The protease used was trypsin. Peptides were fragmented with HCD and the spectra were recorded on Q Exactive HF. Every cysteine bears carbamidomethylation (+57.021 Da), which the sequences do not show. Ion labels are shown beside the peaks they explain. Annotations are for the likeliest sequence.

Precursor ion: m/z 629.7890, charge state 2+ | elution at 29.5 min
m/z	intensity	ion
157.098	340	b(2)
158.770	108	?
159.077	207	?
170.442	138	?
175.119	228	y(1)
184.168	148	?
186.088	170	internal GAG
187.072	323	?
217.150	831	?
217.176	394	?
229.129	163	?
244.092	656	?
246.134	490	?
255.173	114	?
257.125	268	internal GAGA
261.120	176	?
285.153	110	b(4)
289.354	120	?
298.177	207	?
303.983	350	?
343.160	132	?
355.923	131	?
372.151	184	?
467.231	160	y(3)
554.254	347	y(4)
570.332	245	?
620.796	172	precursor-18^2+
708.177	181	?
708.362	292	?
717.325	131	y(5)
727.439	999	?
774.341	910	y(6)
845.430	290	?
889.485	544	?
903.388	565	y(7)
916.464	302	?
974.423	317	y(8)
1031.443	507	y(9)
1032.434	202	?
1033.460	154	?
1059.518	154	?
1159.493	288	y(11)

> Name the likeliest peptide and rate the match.
VGAGAEGYSYER
Conf.: very strong